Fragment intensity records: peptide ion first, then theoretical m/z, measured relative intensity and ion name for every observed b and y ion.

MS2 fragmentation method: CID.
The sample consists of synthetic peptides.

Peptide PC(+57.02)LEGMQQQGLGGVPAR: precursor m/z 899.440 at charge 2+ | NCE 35
258.091 | 46 <b2>
343.209 | 883 <y3>
363.716 | 11 <y8++>
371.175 | 95 <b3>
442.277 | 146 <y4>
499.299 | 203 <y5>
500.217 | 306 <b4>
556.320 | 638 <y6>
557.239 | 242 <b5>
621.325 | 57 <y12++>
649.835 | 62 <y13++>
669.404 | 228 <y7>
688.279 | 168 <b6>
714.357 | 52 <y14++>
726.426 | 702 <y8>
816.338 | 199 <b7>
850.914 | 95 <y16++>
854.484 | 550 <y9>
944.396 | 204 <b8>
982.543 | 362 <y10>
1072.455 | 311 <b9>
1110.601 | 534 <y11>
1129.476 | 125 <b10>
1241.642 | 218 <y12>
1242.561 | 359 <b11>
1298.663 | 750 <y13>
1299.582 | 368 <b12>
1356.604 | 127 <b13>
1427.706 | 392 <y14>
1455.672 | 1000 <b14>
1540.790 | 174 <y15>
1552.725 | 55 <b15>
1623.762 | 192 <b16>
1700.821 | 13 <y16>

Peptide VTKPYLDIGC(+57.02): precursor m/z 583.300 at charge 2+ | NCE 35
179.048 | 143 <y1>
201.123 | 83 <b2>
236.070 | 448 <y2>
295.171 | 3 <b5++>
329.218 | 109 <b3>
349.154 | 214 <y3>
351.713 | 3 <b6++>
409.226 | 11 <b7++>
426.271 | 10 <b4>
464.181 | 241 <y4>
465.768 | 16 <b8++>
483.242 | 39 <y8++>
494.279 | 24 <b9++>
533.766 | 50 <y9++>
577.265 | 18 <y5>
589.334 | 5 <b5>
702.419 | 354 <b6>
740.328 | 24 <y6>
817.445 | 328 <b7>
837.381 | 1000 <y7>
930.529 | 716 <b8>
965.476 | 331 <y8>
987.551 | 377 <b9>
1066.524 | 48 <y9>

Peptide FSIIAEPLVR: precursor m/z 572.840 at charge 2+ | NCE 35
175.119 | 19 <y1>
235.108 | 33 <b2>
274.187 | 7 <y2>
307.187 | 3 <y5++>
348.192 | 186 <b3>
387.271 | 17 <y3>
399.248 | 7 <y7++>
455.790 | 237 <y8++>
461.276 | 306 <b4>
484.324 | 338 <y4>
499.306 | 19 <y9++>
532.313 | 207 <b5>
613.367 | 426 <y5>
661.356 | 141 <b6>
684.404 | 1000 <y6>
758.408 | 9 <b7>
797.488 | 585 <y7>
871.492 | 14 <b8>
910.572 | 86 <y8>
970.561 | 47 <b9>
997.604 | 60 <y9>

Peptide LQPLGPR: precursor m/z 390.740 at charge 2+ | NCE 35
175.119 | 7 <y1>
221.642 | 1 <y4++>
242.150 | 475 <b2>
270.169 | 56 <y5++>
272.172 | 1 <y2>
329.193 | 14 <y3>
334.198 | 5 <y6++>
339.203 | 2 <b3>
442.277 | 4 <y4>
452.287 | 10 <b4>
509.308 | 1 <b5>
539.330 | 1000 <y5>
606.361 | 1 <b6>
667.389 | 2 <y6>

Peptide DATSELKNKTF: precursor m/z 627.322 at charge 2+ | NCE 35
187.071 | 16 <b2>
267.134 | 196 <y2>
288.119 | 57 <b3>
319.187 | 2 <y5++>
373.190 | 3 <b7++>
375.151 | 12 <b4>
375.729 | 10 <y6++>
395.229 | 45 <y3>
440.250 | 16 <y7++>
483.766 | 172 <y8++>
494.259 | 74 <b9++>
504.194 | 98 <b5>
509.272 | 107 <y4>
534.290 | 338 <y9++>
544.783 | 1000 <b10++>
569.809 | 312 <y10++>
617.278 | 66 <b6>
637.367 | 156 <y5>
745.373 | 34 <b7>
750.451 | 264 <y6>
859.416 | 106 <b8>
879.493 | 102 <y7>
966.525 | 173 <y8>
987.511 | 655 <b9>
1067.573 | 47 <y9>
1088.558 | 12 <b10>
1138.610 | 1 <y10>

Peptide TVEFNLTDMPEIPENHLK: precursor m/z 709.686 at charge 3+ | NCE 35
199.132 | 1 <y3++>
201.123 | 12 <b2>
256.153 | 1 <y4++>
260.197 | 4 <y2>
320.674 | 1 <y5++>
330.166 | 42 <b3>
369.201 | 62 <y6++>
397.256 | 3 <y3>
425.743 | 13 <y7++>
477.234 | 24 <b4>
490.264 | 3 <y8++>
511.299 | 8 <y4>
538.790 | 91 <y9++>
591.277 | 26 <b5>
604.311 | 111 <y10++>
640.341 | 9 <y5>
661.824 | 98 <y11++>
704.361 | 1 <b6>
737.394 | 242 <y6>
768.890 | 135 <y13++>
805.409 | 7 <b7>
850.478 | 28 <y7>
920.436 | 32 <b8>
934.430 | 2 <b16++>
963.967 | 1000 <y16++>
979.521 | 13 <y8>
990.972 | 2 <b17++>
1013.501 | 14 <y17++>
1051.476 | 27 <b9>
1076.573 | 76 <y9>
1148.529 | 1 <b10>
1207.614 | 18 <y10>
1277.572 | 27 <b11>
1322.641 | 6 <y11>
1390.656 | 9 <b12>
1423.689 | 3 <y12>
1536.773 | 1 <y13>
1616.751 | 1 <b14>

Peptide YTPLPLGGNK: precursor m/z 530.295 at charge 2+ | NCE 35
261.156 | 4 <y2>
265.118 | 215 <b2>
293.171 | 5 <y6++>
318.177 | 1 <y3>
349.713 | 1 <y7++>
362.171 | 3 <b3>
375.199 | 6 <y4>
398.240 | 1000 <y8++>
448.764 | 10 <y9++>
475.255 | 44 <b4>
488.283 | 6 <y5>
572.308 | 1 <b5>
585.336 | 139 <y6>
685.392 | 6 <b6>
698.420 | 13 <y7>
742.413 | 9 <b7>
795.472 | 700 <y8>
799.435 | 5 <b8>
896.520 | 6 <y9>
913.478 | 27 <b9>

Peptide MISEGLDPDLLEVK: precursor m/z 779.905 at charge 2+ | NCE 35
245.132 | 54 <b2>
246.181 | 46 <y2>
332.164 | 53 <b3>
375.224 | 63 <y3>
407.239 | 6 <y7++>
461.206 | 71 <b4>
488.308 | 95 <y4>
518.228 | 66 <b5>
521.295 | 3 <y9++>
549.806 | 20 <y10++>
601.392 | 75 <y5>
614.327 | 66 <y11++>
631.312 | 182 <b6>
657.843 | 420 <y12++>
714.385 | 301 <y13++>
716.419 | 28 <y6>
746.339 | 470 <b7>
813.472 | 1000 <y7>
843.392 | 19 <b8>
928.499 | 914 <y8>
958.419 | 31 <b9>
1041.583 | 199 <y9>
1071.503 | 64 <b10>
1098.604 | 497 <y10>
1184.587 | 87 <b11>
1227.647 | 116 <y11>
1313.629 | 75 <b12>
1314.679 | 483 <y12>
1412.698 | 57 <b13>
1427.763 | 6 <y13>

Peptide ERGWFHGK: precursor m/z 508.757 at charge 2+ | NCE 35
147.113 | 52 <y1>
204.134 | 169 <y2>
265.130 | 62 <b4++>
286.151 | 153 <b2>
341.193 | 106 <y3>
343.172 | 32 <b3>
366.185 | 22 <y6++>
407.193 | 257 <b6++>
435.704 | 422 <b7++>
444.235 | 1000 <y7++>
488.262 | 153 <y4>
529.252 | 70 <b4>
674.341 | 28 <y5>
676.320 | 199 <b5>
731.362 | 87 <y6>
813.379 | 422 <b6>
870.401 | 188 <b7>
887.464 | 133 <y7>

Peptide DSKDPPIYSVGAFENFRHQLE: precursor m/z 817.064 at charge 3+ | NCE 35
261.145 | 1 <y2>
263.635 | 1 <y4++>
272.124 | 2 <b5++>
320.650 | 1 <b6++>
331.161 | 25 <b3>
377.193 | 1 <b7++>
389.203 | 3 <y3>
415.219 | 1 <y6++>
446.188 | 102 <b4>
472.241 | 8 <y7++>
502.240 | 2 <b9++>
526.262 | 12 <y4>
536.762 | 5 <y8++>
543.241 | 5 <b5>
580.285 | 5 <b11++>
610.296 | 7 <y9++>
615.804 | 4 <b12++>
640.294 | 3 <b6>
645.815 | 6 <y10++>
674.326 | 17 <y11++>
682.363 | 17 <y5>
689.338 | 4 <b13++>
753.378 | 15 <b7>
767.376 | 9 <y13++>
810.881 | 1 <b15++>
829.432 | 10 <y6>
848.908 | 15 <y14++>
884.415 | 3 <b16++>
905.450 | 10 <y15++>
916.441 | 8 <b8>
943.474 | 14 <y7>
953.976 | 56 <y16++>
962.465 | 20 <b17++>
1002.502 | 1000 <y17++>
1003.473 | 388 <b9>
1030.995 | 34 <b18++>
1060.016 | 222 <y18++>
1072.517 | 14 <y8>
1095.024 | 10 <b19++>
1102.542 | 4 <b10>
1124.063 | 8 <y19++>
1151.566 | 2 <b20++>
1159.563 | 3 <b11>
1167.579 | 1 <y20++>
1219.585 | 9 <y9>
1230.600 | 3 <b12>
1290.623 | 4 <y10>
1347.644 | 12 <y11>
1377.668 | 1 <b13>
1446.712 | 2 <y12>
1506.711 | 2 <b14>
1533.745 | 3 <y13>
1620.754 | 1 <b15>
1696.808 | 1 <y14>
1809.892 | 1 <y15>
1906.945 | 1 <y16>

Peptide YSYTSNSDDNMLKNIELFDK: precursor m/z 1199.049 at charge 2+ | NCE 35
409.208 | 191 <y3>
414.166 | 23 <b3>
522.292 | 337 <y4>
602.246 | 135 <b5>
651.335 | 417 <y5>
716.289 | 100 <b6>
740.379 | 124 <y12++>
764.419 | 153 <y6>
803.321 | 14 <b7>
817.344 | 185 <b14++>
878.462 | 811 <y7>
898.430 | 52 <y15++>
918.348 | 142 <b8>
941.946 | 417 <y16++>
992.470 | 452 <y17++>
994.949 | 518 <b17++>
1006.557 | 611 <y8>
1033.375 | 559 <b9>
1068.483 | 433 <b18++>
1074.002 | 552 <y18++>
1119.641 | 631 <y9>
1125.997 | 1000 <b19++>
1147.417 | 170 <b10>
1250.681 | 211 <y10>
1278.458 | 234 <b11>
1364.724 | 819 <y11>
1391.542 | 34 <b12>
1479.751 | 683 <y12>
1519.637 | 121 <b13>
1594.778 | 156 <y13>
1633.680 | 124 <b14>
1681.810 | 279 <y14>
1746.764 | 309 <b15>
1795.853 | 283 <y15>
1875.807 | 376 <b16>
1882.885 | 137 <y16>
1983.933 | 56 <y17>
1988.891 | 178 <b17>

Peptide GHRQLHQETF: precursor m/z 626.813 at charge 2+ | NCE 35
195.088 | 17 <b2>
267.134 | 46 <y2>
296.669 | 41 <b5++>
331.151 | 17 <y5++>
351.189 | 118 <b3>
365.199 | 161 <b6++>
396.177 | 34 <y3>
429.228 | 336 <b7++>
451.722 | 17 <y7++>
479.247 | 73 <b4>
493.749 | 649 <b8++>
524.235 | 143 <y4>
544.273 | 1000 <b9++>
592.331 | 565 <b5>
598.302 | 71 <y9++>
661.294 | 186 <y5>
729.390 | 423 <b6>
774.378 | 34 <y6>
857.449 | 66 <b7>
902.437 | 16 <y7>
986.492 | 76 <b8>
1058.538 | 57 <y8>

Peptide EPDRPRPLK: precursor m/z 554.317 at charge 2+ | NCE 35
227.103 | 2 <b2>
257.179 | 1 <y4++>
260.197 | 4 <y2>
305.705 | 2 <y5++>
342.130 | 3 <b3>
357.250 | 54 <y3>
376.196 | 26 <b6++>
383.756 | 658 <y6++>
424.722 | 26 <b7++>
441.269 | 94 <y7++>
481.264 | 1000 <b8++>
498.231 | 41 <b4>
513.351 | 7 <y4>
595.283 | 1 <b5>
610.404 | 112 <y5>
751.385 | 44 <b6>
766.505 | 15 <y6>
848.437 | 1 <b7>
881.532 | 2 <y7>
961.521 | 2 <b8>
978.584 | 1 <y8>